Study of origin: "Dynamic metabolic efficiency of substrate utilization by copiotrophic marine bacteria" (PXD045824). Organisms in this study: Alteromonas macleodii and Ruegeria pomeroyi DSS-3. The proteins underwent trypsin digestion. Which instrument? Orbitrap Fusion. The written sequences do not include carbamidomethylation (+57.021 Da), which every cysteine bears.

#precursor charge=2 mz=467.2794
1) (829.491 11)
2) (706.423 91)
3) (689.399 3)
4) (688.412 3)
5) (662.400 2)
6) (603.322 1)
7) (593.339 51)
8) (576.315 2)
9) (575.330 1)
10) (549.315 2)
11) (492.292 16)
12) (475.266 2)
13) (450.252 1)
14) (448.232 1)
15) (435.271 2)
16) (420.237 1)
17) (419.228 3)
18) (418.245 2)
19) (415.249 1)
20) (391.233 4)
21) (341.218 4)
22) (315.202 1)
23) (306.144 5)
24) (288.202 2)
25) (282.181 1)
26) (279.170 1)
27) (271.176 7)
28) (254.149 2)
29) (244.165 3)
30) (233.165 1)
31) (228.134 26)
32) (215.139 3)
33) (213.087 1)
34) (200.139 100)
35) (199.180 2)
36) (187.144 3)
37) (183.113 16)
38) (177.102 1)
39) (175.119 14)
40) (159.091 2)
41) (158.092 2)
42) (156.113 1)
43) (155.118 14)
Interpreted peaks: 175.119 (y1 +R); 288.202 (y2 +I); 435.271 (y3 +F); 492.292 (y4 +G); 593.339 (y5 +T); 706.423 (y6 +I); 228.134 (b2 +NI); 341.218 (b3 +I); 158.092 (y1-17); 271.176 (y2-17); 418.245 (y3-17); 475.266 (y4-17); 575.330 (y5-18); 576.315 (y5-17); 688.412 (y6-18); 689.399 (y6-17); 200.139 (a2); 187.144 (internal IT-28); 215.139 (internal IT); 306.144 (internal TGF); 419.228 (internal ITGF)
Candidate peptides:
1) NIITGFIR (confident)
Modified residues: none
Calculated mass: 932.5444 Da
Share of listed intensity explained: 82%
Bond coverage: 6 of 7
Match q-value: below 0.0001
Protein match: Propionyl-CoA carboxylase beta chain (pccB, Q5LUG0)
Protein's organism: Ruegeria pomeroyi
Precursor neutral mass: 932.544 Da